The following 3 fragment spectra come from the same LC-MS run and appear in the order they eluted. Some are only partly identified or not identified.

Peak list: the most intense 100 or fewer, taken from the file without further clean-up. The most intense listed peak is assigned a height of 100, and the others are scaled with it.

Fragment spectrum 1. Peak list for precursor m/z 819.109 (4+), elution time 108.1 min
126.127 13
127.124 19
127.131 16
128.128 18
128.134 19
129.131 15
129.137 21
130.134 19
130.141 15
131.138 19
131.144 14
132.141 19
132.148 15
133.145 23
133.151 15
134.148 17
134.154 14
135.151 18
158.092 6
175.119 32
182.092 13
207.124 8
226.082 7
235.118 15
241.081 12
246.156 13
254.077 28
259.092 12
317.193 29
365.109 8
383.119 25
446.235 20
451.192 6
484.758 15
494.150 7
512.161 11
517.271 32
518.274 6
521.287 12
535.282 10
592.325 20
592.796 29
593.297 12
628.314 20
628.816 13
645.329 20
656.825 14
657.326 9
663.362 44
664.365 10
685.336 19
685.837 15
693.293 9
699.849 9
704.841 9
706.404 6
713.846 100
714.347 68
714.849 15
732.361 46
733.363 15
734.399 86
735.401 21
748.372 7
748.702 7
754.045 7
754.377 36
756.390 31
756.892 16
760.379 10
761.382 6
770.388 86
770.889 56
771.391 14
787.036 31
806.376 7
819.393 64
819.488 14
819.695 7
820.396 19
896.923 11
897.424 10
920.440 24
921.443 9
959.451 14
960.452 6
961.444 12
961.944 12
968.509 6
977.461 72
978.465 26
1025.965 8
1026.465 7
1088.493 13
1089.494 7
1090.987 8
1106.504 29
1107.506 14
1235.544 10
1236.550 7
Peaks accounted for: {"175.119": "y1+ +R", "246.156": "y2+ +A", "317.193": "y3+ +A", "446.235": "y4+ +E", "517.271": "y5+ +A", "645.329": "y6+ +Q", "732.361": "y7+ +S", "920.440": "y9+ +TS", "977.461": "y10+ +G", "1106.504": "y11+ +E", "1235.544": "y12+ +E", "521.287": "b2+ +[TMTpro]-SE", "592.325": "b3+ +A", "663.362": "b4+ +A", "734.399": "b5+ +A", "968.509": "b7+ +PH", "484.758": "b7++", "535.282": "b8++ +T", "592.796": "b9++ +D", "628.314": "b10++ +A", "656.825": "b11++ +G", "685.336": "b12++ +G", "713.846": "b13++ +G", "770.388": "b14++ +L", "158.092": "y1-NH3+", "959.451": "y10-H2O+", "1088.493": "y11-H2O+", "704.841": "b13-H2O++", "706.404": "a5+", "207.124": "int. PH-CO", "235.118": "int. PH", "241.081": "int. EE-H2O", "259.092": "int. EE", "451.192": "int. PHTD", "126.127": "reporter ion", "127.124": "reporter ion", "127.131": "reporter ion", "128.128": "reporter ion", "128.134": "reporter ion", "129.131": "reporter ion", "129.137": "reporter ion", "130.134": "reporter ion", "130.141": "reporter ion", "131.138": "reporter ion", "131.144": "reporter ion", "132.141": "reporter ion", "132.148": "reporter ion", "133.145": "reporter ion", "133.151": "reporter ion", "134.148": "reporter ion", "134.154": "reporter ion", "135.151": "reporter ion", "518.274": "y5+ iso1", "593.297": "b9++ iso1", "628.816": "b10++ iso1", "657.326": "b11++ iso1", "664.365": "b4+ iso1", "685.837": "b12++ iso1", "714.347": "b13++ iso1", "714.849": "b13++ iso2", "733.363": "y7+ iso1", "735.401": "b5+ iso1", "770.889": "b14++ iso1", "771.391": "b14++ iso2", "921.443": "y9+ iso1", "960.452": "y10-H2O+ iso1", "978.465": "y10+ iso1", "1089.494": "y11-H2O+ iso1", "1107.506": "y11+ iso1", "1236.550": "y12+ iso1"}
Possible identities:
1. [TMTpro]-SEAAAPHTDAGGGLSS[Phospho]DEEEGTSSQAEAAR picked at isotope +1 - low, 55%
2. [TMTpro]-SEAAAPHTDAGGGLS[Phospho]SDEEEGTSSQAEAAR picked at isotope +1 - low, 45%
The site of the modification is ambiguous.
Taxon: Homo sapiens; Measured neutral mass: 3272.407 Da (M+1 peak)

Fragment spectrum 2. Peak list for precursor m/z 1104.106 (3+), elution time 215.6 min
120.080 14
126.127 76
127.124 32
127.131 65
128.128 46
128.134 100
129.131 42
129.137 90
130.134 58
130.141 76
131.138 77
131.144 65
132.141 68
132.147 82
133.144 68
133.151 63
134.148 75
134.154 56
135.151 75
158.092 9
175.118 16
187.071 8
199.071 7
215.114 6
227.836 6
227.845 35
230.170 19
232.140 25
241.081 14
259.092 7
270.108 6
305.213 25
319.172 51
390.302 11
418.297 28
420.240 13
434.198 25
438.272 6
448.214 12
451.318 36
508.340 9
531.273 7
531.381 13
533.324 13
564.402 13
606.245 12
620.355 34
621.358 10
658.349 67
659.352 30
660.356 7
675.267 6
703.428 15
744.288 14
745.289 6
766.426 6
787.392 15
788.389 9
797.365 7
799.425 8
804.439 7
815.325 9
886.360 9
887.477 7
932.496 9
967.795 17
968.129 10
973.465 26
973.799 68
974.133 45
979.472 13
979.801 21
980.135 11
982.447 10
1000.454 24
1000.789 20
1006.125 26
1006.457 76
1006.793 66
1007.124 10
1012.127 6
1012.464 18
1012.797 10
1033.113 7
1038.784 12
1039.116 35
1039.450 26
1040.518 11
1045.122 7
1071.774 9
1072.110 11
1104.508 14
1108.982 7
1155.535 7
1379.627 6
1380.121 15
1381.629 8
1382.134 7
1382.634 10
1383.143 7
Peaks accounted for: {"175.118": "y1+ +R", "232.140": "y2+ +G", "319.172": "y3+ +S", "434.198": "y4+ +D", "606.245": "y6+ +GD", "886.360": "y13++", "418.297": "b1+ +[TMTpro]-L", "531.381": "b2+ +L", "703.428": "b4+ +GD", "158.092": "y1-NH3+", "215.114": "y2-NH3+", "675.267": "y7-H3PO4+", "887.477": "b6-H3PO4+", "390.302": "a1+", "305.213": "whole tag", "126.127": "reporter ion", "127.124": "reporter ion", "127.131": "reporter ion", "128.128": "reporter ion", "128.134": "reporter ion", "129.131": "reporter ion", "129.137": "reporter ion", "130.134": "reporter ion", "130.141": "reporter ion", "131.138": "reporter ion", "131.144": "reporter ion", "132.141": "reporter ion", "132.147": "reporter ion", "133.144": "reporter ion", "133.151": "reporter ion", "134.148": "reporter ion", "134.154": "reporter ion", "135.151": "reporter ion"}
Possible identities:
1. [TMTpro]-LLGDS[Phospho]DS[Phospho]EEEQK[TMTpro]EAAS[Phospho]S[Phospho]GDDSGR - high, 98%
Chemical formula: C108[13C]14H202N30[15N]4O64P4; Monoisotopic mass: 3309.2899 Da; Bonds covered: 9 of 22; Taxon: Homo sapiens; Measured neutral mass: 3309.296 Da; Stretches of unproven order: G3-D4, S5-E10, Q11-S17, G18-D19

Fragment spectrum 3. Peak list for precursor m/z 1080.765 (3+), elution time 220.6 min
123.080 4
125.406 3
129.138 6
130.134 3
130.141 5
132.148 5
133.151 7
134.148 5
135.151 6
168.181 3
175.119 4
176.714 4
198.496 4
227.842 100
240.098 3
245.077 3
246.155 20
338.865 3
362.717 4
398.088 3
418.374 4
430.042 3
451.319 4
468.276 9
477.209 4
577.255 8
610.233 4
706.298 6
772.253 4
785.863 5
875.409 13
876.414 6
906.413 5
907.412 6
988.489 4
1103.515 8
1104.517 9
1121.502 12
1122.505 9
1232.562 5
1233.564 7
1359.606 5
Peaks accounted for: {"175.119": "y1+ +R", "246.155": "y2+ +A", "577.255": "y5+ +SED", "706.298": "y6+ +E", "906.413": "y8+ +SL", "1121.502": "y10+ +SQ", "468.276": "b1+ +[TMTpro]-Y", "875.409": "b4+ +YED", "988.489": "b5+ +L", "1103.515": "b6+ +D", "1232.562": "b7+ +E", "129.138": "reporter ion", "130.134": "reporter ion", "130.141": "reporter ion", "132.148": "reporter ion", "133.151": "reporter ion", "134.148": "reporter ion", "135.151": "reporter ion", "876.414": "b4+ iso1", "1104.517": "b6+ iso1", "1122.505": "y10+ iso1"}
Possible identities:
1. [TMTpro]-YYEDLDEVS[Phospho]S[Phospho]TS[Phospho]SVSQSLESEDAR - very low, 10%
2. [TMTpro]-YYEDLDEVS[Phospho]STS[Phospho]S[Phospho]VSQSLESEDAR - very low, 10%
3. [TMTpro]-YYEDLDEVS[Phospho]S[Phospho]TSS[Phospho]VSQSLESEDAR - very low, 10%
4. [TMTpro]-YYEDLDEVSS[Phospho]TS[Phospho]S[Phospho]VSQSLESEDAR - very low, 10%
5. other - low, 60%
The site of the modification is ambiguous.
Measured neutral mass: 3239.273 Da

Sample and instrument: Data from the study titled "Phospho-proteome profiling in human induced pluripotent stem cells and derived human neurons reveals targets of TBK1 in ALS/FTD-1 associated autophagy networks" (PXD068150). Sample from Homo sapiens. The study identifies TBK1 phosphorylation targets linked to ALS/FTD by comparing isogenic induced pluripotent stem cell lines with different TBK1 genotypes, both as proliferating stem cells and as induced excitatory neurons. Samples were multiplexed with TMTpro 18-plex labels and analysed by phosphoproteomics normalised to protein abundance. Proteins were subjected to digestion with trypsin. The experiment used HCD for fragmentation.